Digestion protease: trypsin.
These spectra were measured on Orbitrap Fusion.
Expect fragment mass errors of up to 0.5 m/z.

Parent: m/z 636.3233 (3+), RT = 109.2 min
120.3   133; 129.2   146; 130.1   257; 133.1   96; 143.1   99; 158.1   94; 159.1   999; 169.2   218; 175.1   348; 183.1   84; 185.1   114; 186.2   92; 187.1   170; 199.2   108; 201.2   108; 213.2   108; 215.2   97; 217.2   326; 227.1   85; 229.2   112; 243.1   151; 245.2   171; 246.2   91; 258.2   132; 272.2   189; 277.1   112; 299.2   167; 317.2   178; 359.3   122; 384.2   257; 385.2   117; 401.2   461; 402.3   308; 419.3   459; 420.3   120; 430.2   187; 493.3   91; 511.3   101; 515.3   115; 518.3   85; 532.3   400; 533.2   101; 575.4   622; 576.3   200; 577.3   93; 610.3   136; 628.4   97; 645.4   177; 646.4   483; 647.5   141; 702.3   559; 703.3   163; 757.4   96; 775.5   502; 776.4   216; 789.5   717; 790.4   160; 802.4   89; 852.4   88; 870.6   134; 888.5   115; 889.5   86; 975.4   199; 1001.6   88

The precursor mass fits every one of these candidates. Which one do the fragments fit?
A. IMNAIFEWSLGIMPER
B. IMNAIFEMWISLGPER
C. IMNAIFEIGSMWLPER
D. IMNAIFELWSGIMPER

Final answer: D, IMNAIFELWSGIMPER.

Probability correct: 99%
Labelled peaks: 158.1 (y1-NH3); 159.1 (Imm-W); 175.1 (y1); 201.2 (y3 2+); 217.2 (a2); 227.1 (b2-H2O); 245.2 (b2); 359.3 (b3); 384.2 (y3-NH3); 401.2 (y3); 430.2 (b4); 532.3 (y4); 533.2 (y4 isotope); 628.4 (y5-NH3); 645.4 (y5); 702.3 (y6); 703.3 (y6 isotope); 789.5 (y7); 790.4 (y7 isotope); 802.4 (b7-NH3 or b14 2+); 975.4 (y8)